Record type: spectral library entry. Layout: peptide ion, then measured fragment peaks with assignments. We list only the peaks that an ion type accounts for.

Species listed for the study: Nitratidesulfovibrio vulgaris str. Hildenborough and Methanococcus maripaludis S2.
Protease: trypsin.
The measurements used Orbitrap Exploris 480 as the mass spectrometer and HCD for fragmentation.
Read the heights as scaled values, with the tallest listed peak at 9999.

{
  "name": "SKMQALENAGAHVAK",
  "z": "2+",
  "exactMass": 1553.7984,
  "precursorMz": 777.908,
  "mz_values": [104.05, 110.07, 129.10, 147.11, 171.11, 198.12, 199.11, 216.13, 218.15, 237.13, 260.11, 317.22, 329.17, 331.14, 347.18, 444.23, 454.28, 475.23, 518.27, 525.31, 529.24, 546.27, 582.34, 595.82, 596.31, 604.82, 611.29, 619.80, 642.32, 653.37, 659.35, 661.83, 669.34, 704.85, 734.39, 767.42, 768.91, 769.40, 788.39, 878.45, 896.46, 902.43, 973.47, 1009.54, 1080.58, 1101.55, 1190.62, 1191.61, 1208.64, 1238.60, 1321.66, 1337.66, 1339.68],
  "intensity_values": [1007, 2360, 8849, 1608, 515, 967, 648, 6141, 2345, 554, 2056, 2179, 2540, 2157, 4159, 546, 2677, 1566, 561, 875, 914, 2012, 2745, 917, 944, 607, 747, 7287, 843, 2263, 1910, 593, 3239, 2721, 1385, 5110, 2529, 3860, 1199, 1191, 6791, 721, 729, 7495, 9999, 2223, 571, 2564, 5305, 1449, 527, 1226, 5712],
  "label": ["imm(M)", "imm(H)", "y1-H2O", "y1", "VA internal", "b2-H2O", "b2-NH3", "b2", "y2", "HV internal", "MQ internal", "y3", "b3-H2O", "MQA internal", "b3", "MQAL internal", "y4", "b4", "a5", "y5", "b5-NH3", "b5", "y6", "y12-H2O^2", "y12-NH3^2", "y12^2", "b12-NH3^2", "b12^2", "b6-NH3", "y7", "b6", "y13-NH3^2", "b13^2", "b14^2", "y14^2", "y8", "parent-H2O^2", "parent-NH3^2", "b7", "y9-H2O", "y9", "b8", "b9", "y10", "y11", "b11", "y12-H2O", "y12-NH3", "y12", "b12", "y13-H2O", "b13", "y13"]
}
Assignment confidence: firm, 99%

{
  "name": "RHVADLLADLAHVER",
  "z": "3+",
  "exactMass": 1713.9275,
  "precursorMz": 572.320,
  "mz_values": [110.07, 112.09, 157.11, 157.13, 175.12, 185.13, 199.18, 201.12, 209.10, 209.14, 227.18, 229.12, 237.14, 270.65, 290.15, 294.17, 300.16, 304.16, 306.17, 308.17, 346.70, 362.71, 393.24, 403.23, 420.22, 437.22, 438.76, 455.74, 464.27, 487.26, 496.27, 512.28, 523.26, 540.29, 552.81, 566.31, 568.83, 579.30, 611.33, 656.86, 657.36, 664.39, 675.36, 692.39, 724.41, 770.92, 771.42, 805.47, 839.44, 876.52, 910.48, 991.54, 1023.56, 1104.62, 1175.66],
  "intensity_values": [1600, 244, 291, 250, 1780, 191, 204, 726, 281, 257, 195, 386, 409, 2978, 3447, 321, 890, 898, 1605, 243, 3105, 1525, 539, 3796, 1318, 252, 735, 1566, 470, 188, 4170, 374, 342, 5541, 433, 833, 240, 7280, 6904, 371, 408, 308, 340, 9999, 3427, 232, 298, 2284, 4980, 829, 6445, 4982, 901, 624, 1185],
  "label": ["imm(H)", "imm(R-NH3)", "y1-H2O", "LA-CO internal", "y1", "LA internal", "LL-CO internal", "DL-CO internal", "AH internal", "HV-CO internal", "LL internal", "DL internal", "HV internal", "y4^2", "b5^2", "b2", "ADL internal", "y2", "y5^2", "HVA internal", "b6^2", "y6^2", "b3", "y3", "y7^2", "DLAH internal", "b8^2", "y8^2", "b4", "b9-H2O^2", "b9^2", "y9^2", "y4-NH3", "y4", "b10^2", "parent-H2O^3", "y10^2", "b5", "y5", "b12^2", "b12^2+i", "a6", "b6-NH3", "b6", "y6", "b14^2", "b14^2+i", "b7", "y7", "b8", "y8", "b9", "y9", "b10", "b11"]
}
Assignment confidence: firm, 99%

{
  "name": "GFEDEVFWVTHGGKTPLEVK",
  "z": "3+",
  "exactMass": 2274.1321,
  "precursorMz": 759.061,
  "mz_values": [102.06, 120.08, 129.10, 147.11, 159.09, 177.10, 205.10, 246.18, 344.15, 356.11, 374.12, 449.17, 533.30, 560.20, 578.21, 583.83, 585.36, 633.37, 686.41, 717.88, 726.41, 799.94, 849.47, 871.52, 904.98, 914.00, 928.55, 963.00, 971.51, 1027.04, 1027.52, 1036.04, 1036.53, 1065.62, 1166.65, 1265.73],
  "intensity_values": [1149, 4794, 2389, 967, 536, 9999, 3964, 1366, 675, 601, 740, 674, 908, 399, 451, 1123, 1573, 1455, 581, 406, 3154, 5209, 2336, 604, 399, 1822, 1997, 520, 3381, 1079, 1546, 2868, 4143, 1169, 1492, 834],
  "label": ["imm(E)", "imm(F)", "y1-H2O", "y1", "imm(W)", "a2", "b2", "y2", "DEV internal", "EDE-H2O internal", "EDE internal", "b4", "y10^2", "b5-H2O", "b5", "y11^2", "y5", "y12^2", "y6", "y13-NH3^2", "y13^2", "y14^2", "y15^2", "y8", "y16-H2O^2", "y16^2", "y9", "y17-NH3^2", "y17^2", "y18-H2O^2", "y18-NH3^2", "y18^2", "y18^2+i", "y10", "y11", "y12"]
}
Assignment confidence: good, 90%